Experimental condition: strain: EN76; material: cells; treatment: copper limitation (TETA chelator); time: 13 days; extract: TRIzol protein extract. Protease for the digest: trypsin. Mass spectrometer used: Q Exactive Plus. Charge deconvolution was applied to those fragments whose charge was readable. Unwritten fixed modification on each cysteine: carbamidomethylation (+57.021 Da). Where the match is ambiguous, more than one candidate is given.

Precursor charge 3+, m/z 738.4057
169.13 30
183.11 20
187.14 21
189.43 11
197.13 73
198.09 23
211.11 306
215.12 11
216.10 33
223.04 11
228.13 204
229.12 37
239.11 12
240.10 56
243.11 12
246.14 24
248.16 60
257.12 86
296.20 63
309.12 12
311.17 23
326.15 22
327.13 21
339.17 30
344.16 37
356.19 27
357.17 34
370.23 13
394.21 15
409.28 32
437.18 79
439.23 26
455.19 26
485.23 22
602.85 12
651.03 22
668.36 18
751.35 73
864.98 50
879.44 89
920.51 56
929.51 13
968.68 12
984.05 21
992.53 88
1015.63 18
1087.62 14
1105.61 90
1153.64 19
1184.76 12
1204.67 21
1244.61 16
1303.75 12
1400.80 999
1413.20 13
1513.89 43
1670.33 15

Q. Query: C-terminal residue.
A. It is lysine (K).

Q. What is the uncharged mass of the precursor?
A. 2212.195 Da, which is the difference m/z − 1.00728 multiplied by 3.

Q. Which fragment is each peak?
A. {"169.13": "internal-PV-28", "197.13": "internal-PV", "198.09": "internal-NT-18", "211.11": "b2-18", "215.12": "internal-QN-28", "216.10": "internal-NT", "228.13": "internal-VQ", "229.12": "b2", "243.11": "internal-QN", "248.16": "y2", "257.12": "internal-QQ", "296.20": "internal-PVV", "326.15": "internal-QNT-18", "339.17": "b3-18", "344.16": "internal-QNT", "356.19": "internal-VQQ", "357.17": "b3", "409.28": "internal-IPVV", "485.23": "b4", "751.35": "y7", "864.98": "y16^2+", "879.44": "y8", "920.51": "y17-17^2+", "984.05": "y18-18^2+", "992.53": "y9", "1087.62": "y10-18", "1105.61": "y10", "1204.67": "y11", "1303.75": "y12", "1400.80": "y13", "1513.89": "y14"}

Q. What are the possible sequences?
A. [Acetyl]-SVQQNTIPVVLLKEGTSETK - 99%

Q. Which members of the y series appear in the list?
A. y2, y7, y8, y9, y10, y11, y12, y13, y14 and y16.